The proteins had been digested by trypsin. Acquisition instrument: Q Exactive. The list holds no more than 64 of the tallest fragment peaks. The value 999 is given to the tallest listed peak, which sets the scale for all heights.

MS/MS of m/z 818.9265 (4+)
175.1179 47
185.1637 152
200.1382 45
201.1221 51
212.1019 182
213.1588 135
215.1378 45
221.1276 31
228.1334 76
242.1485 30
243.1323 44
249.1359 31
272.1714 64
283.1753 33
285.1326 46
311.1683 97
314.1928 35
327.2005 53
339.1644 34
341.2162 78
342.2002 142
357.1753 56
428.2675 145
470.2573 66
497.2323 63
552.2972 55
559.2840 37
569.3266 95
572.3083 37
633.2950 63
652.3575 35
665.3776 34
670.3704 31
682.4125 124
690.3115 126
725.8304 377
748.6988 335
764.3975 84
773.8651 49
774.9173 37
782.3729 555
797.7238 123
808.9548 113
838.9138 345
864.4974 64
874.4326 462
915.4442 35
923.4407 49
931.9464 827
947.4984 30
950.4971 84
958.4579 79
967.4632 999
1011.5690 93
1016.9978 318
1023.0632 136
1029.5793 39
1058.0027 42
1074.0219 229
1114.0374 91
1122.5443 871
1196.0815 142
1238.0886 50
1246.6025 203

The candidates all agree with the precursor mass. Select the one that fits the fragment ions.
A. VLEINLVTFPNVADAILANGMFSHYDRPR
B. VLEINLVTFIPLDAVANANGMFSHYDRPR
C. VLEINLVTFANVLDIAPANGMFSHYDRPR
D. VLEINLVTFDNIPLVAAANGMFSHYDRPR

VLEINLVTFPNVADAILANGMFSHYDRPR, labeled A. Count the b and y ions that match: 22 for A, 16 for B, 16 for C and 16 for D.

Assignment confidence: 0.99
Peak identities: 175.1179 = y1, 272.1714 = y2, 428.2675 = y3, 633.2950 = y10^2, 690.3115 = y11^2, 725.8304 = y12^2, 782.3729 = y13^2, 838.9138 = y14^2, 874.4326 = y15^2, 931.9464 = y16^2, 967.4632 = y17^2, 1016.9978 = y18^2, 1074.0219 = y19^2, 1122.5443 = y20^2, 748.6988 = y20^3, 1196.0815 = y21^2, 797.7238 = y21^3, 1246.6025 = y22^2, 213.1588 = b2, 342.2002 = b3, 569.3266 = b5, 682.4125 = b6, 773.8651 = y13-17^2, 923.4407 = y16-17^2, 958.4579 = y17-18^2, 1114.0374 = y20-17^2, 1238.0886 = y22-17^2, 552.2972 = b5-17, 665.3776 = b6-17, 185.1637 = a2, 200.1382 = internal-IN-28, 201.1221 = internal-VT, 212.1019 = internal-PN, 215.1378 = internal-LE-28, 228.1334 = internal-IN, 243.1323 = internal-LE, 311.1683 = internal-PNV, 327.2005 = internal-NLV, 339.1644 = internal-EIN-18, 341.2162 = internal-INL, 357.1753 = internal-EIN, 470.2573 = internal-LEIN, 497.2323 = internal-PNVAD